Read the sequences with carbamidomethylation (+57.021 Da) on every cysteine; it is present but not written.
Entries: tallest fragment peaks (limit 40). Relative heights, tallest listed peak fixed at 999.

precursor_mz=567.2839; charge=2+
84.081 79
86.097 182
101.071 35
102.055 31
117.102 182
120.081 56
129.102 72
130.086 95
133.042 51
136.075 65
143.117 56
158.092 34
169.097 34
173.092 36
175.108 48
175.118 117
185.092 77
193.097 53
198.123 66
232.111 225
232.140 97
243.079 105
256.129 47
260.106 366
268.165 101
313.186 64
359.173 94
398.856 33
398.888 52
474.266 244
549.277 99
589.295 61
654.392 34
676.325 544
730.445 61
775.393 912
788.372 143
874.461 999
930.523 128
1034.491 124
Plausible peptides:
1. VCVVSDLEGR	0.99
Theoretical neutral mass: 1132.5547 Da | Bonds covered: 8 of 9 | Neutral mass: 1132.553 Da
Peaks accounted for: 874.461 = y8; 775.393 = y7; 676.325 = y6; 260.106 = b2; 474.266 = y4; 232.111 = a2; 86.097 = L/I immonium; 1034.491 = y9; 175.118 = y1; 232.140 = y2; 359.173 = b3; 589.295 = y5; 133.042 = C(cam) immonium; 158.092 = y1-NH3; 102.055 = E immonium

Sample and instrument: Sample source (organism): Schistosoma mansoni. Sample conditions: material: esophageal fragment of adult worm; time: adult, 45 days after mouse infection. The digesting enzyme was trypsin. These spectra were measured on Q Exactive HF.